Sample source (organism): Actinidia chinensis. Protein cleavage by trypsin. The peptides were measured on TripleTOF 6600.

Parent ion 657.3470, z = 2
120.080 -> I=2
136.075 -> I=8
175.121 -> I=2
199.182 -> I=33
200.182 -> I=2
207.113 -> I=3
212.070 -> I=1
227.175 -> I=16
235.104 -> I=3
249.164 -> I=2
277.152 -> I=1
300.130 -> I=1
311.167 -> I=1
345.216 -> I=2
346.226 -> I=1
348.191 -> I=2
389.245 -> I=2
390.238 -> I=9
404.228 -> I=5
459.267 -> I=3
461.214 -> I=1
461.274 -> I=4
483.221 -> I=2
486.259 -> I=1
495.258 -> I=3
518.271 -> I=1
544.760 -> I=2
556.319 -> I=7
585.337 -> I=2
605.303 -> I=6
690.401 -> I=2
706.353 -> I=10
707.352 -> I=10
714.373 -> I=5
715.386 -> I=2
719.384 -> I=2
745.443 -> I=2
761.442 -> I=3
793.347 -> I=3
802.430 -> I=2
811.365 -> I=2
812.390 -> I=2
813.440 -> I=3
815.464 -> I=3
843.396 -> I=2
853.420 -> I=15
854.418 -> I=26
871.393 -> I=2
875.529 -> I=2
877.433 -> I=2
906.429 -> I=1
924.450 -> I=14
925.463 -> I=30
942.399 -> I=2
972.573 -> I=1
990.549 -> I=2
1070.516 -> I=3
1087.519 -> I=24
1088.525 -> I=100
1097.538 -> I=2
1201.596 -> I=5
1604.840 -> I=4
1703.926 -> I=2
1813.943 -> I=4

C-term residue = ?
Lysine, i.e. K.

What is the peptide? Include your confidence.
{"IIYAFTSNWAK": "99%"}

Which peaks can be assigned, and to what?
* 404.228 = y(3) +WAK
* 518.271 = y(4) +N
* 605.303 = y(5) +S
* 706.353 = y(6) +T
* 853.420 = y(7) +F
* 924.450 = y(8) +A
* 1087.519 = y(9) +Y
* 227.175 = b(2) +II
* 390.238 = b(3) +Y
* 461.274 = b(4) +A
* 199.182 = a(2)
* 348.191 = internal IYA
* 483.221 = internal YAFT
* 495.258 = internal IYAF
* 120.080 = imm(F)
* 136.075 = imm(Y)